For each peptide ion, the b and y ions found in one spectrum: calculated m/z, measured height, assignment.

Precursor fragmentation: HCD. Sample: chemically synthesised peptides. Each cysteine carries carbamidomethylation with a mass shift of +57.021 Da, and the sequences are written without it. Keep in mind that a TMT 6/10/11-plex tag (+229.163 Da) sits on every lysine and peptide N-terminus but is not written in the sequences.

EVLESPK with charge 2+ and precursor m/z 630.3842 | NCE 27
359.2128 92 b_1
376.2757 23 y_1
458.2812 86 b_2
473.3285 100 y_2
560.3605 98 y_3
571.3653 62 b_3
689.4031 59 y_4
700.4079 84 b_4
787.4399 49 b_5
802.4872 50 y_5
901.5556 37 y_6

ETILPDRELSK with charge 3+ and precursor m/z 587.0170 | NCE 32
359.2128 15 b_1
376.2757 11 y_1
431.2714 100 y_5²⁺
460.2605 12 b_2
463.3078 33 y_2
527.8083 21 b_7²⁺
537.3113 14 y_7²⁺
573.3445 44 b_3
576.3918 29 y_3
593.8533 12 y_8²⁺
650.3953 9 y_9²⁺
686.4286 61 b_4
692.3877 5 b_10²⁺
700.9192 33 y_10²⁺
705.4344 26 y_4
898.5083 36 b_6
1073.6152 2 y_7

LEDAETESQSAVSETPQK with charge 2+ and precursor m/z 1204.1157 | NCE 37
343.2543 17 b_1
376.2757 35 y_1
472.2969 15 b_2
504.3343 6 y_2
587.3238 56 b_3
588.3271 9 y_9²⁺
601.3871 100 y_3
658.3609 12 b_4
702.4348 30 y_4
787.4035 27 b_5
831.4774 7 y_5
888.4512 12 b_6
918.5094 26 y_6
1017.4938 20 b_7
1088.6149 4 y_8
1104.5258 7 b_8
1175.6470 7 y_9
1232.5844 6 b_9
1319.6165 6 b_10
1489.7219 4 b_12
1576.7540 1 b_13

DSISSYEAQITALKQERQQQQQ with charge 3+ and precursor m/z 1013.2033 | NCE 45
147.0764 15 y_1
275.1350 2 y_2
345.1971 88 b_1
403.1936 2 y_3
432.2292 100 b_2
545.3132 49 b_3
632.3453 41 b_4
719.3773 60 b_5
771.9312 2 y_10²⁺
807.4497 2 y_11²⁺
815.4119 13 y_6
882.4406 29 b_6
944.4544 6 y_7
1011.4832 38 b_7
1072.5131 7 y_8
1082.5204 19 b_8
1210.5789 13 b_9
1323.6630 3 b_10
1429.7709 4 y_9
1542.8550 2 y_10
1613.8921 3 y_11

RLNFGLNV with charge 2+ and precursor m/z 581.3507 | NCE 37
118.0863 7 y_1
232.1292 28 y_2
380.7370 6 b_4²⁺
386.2713 10 b_1
409.2477 58 b_5²⁺
465.7898 45 b_6²⁺
499.3554 3 b_2
522.8112 100 b_7²⁺
613.3983 6 b_3
760.4667 4 b_4
817.4882 29 b_5
930.5723 19 b_6
1044.6152 8 b_7